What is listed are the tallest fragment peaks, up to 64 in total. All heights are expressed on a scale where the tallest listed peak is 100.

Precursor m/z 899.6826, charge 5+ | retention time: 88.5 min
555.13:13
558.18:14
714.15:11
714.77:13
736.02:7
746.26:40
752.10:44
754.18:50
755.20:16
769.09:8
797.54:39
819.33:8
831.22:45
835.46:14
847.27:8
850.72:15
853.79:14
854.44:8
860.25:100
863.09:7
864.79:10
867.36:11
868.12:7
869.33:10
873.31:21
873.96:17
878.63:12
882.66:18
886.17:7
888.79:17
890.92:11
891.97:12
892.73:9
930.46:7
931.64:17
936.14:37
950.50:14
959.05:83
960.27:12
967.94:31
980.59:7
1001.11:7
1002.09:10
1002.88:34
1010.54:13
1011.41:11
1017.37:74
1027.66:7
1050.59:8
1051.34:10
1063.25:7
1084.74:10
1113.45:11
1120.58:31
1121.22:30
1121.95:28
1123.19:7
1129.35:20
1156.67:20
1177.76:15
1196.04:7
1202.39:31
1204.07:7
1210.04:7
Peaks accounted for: 754.18: y8; 555.13: y11++; 853.79: y18++; 959.05: y20++; 1002.88: y21++; 752.10: y23+++; 1017.37: y28+++; 1210.04: y33+++; 558.18: b4; 867.36: b7; 1121.22: b17++; 1177.76: b18++; 860.25: b20+++; 967.94: b23+++; 1129.35: b29+++; 873.31: y9-H2O; 950.50: b14++ or y20-NH3++; 1156.67: y32+++ or b9; 755.20: y8 isotope
Possible sequences:
- [+229.1629]-SGALPVLC[+57.0215]ESTTPK[+229.1629]PEDLHSPLLGAGLADFAHPAGSPLGR (very strong, 99%)
PTMs: a TMT 6/10/11-plex tag on the N-terminus, carbamidomethylation on C8 and a TMT 6/10/11-plex tag on K14
Error: -0.4 ppm
Explained intensity: 49%
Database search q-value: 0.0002
Precursor neutral mass: 4493.377 Da
Residues the ladder does not order: S1-L4, P5-L7, C8-T12, P13-D17, P21-L22, G24-D29, F30-H32, P33-R40

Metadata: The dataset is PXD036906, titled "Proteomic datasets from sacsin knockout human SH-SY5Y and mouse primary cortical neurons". The sample was sourced from Mus musculus. The peptides result from digestion with trypsin. Dissociation method: CID. Expect fragment mass errors of up to 0.5 m/z.